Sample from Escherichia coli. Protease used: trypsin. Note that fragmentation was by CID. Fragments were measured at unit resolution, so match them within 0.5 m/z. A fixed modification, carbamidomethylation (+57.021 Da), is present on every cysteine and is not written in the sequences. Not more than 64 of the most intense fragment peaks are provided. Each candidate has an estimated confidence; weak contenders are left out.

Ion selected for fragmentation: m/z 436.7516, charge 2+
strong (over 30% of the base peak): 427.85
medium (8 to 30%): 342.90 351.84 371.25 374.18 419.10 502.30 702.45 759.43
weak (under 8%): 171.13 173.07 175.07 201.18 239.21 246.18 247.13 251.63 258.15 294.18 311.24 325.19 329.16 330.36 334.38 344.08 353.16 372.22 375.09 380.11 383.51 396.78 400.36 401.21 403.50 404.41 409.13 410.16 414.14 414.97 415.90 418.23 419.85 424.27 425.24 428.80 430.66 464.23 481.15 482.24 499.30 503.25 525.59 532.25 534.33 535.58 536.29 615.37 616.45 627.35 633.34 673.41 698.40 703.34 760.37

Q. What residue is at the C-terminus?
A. It is arginine (R).

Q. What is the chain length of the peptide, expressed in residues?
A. Number of residues: 8.

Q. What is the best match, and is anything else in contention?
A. LGSLQQAR
How sure: almost certain, 99%

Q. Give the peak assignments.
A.
  175.07 y1
  246.18 y2
  374.18 y3
  502.30 y4
  615.37 y5
  702.45 y6
  351.84 y6++
  759.43 y7
  171.13 b2
  258.15 b3
  371.25 b4
  499.30 b5
  627.35 b6
  698.40 b7
  342.90 y6-H2O++
  353.16 b4-H2O
  427.85 precursor-H2O++
  375.09 y3 M+1
  503.25 y4 M+1
  616.45 y5 M+1
  703.34 y6 M+1
  760.37 y7 M+1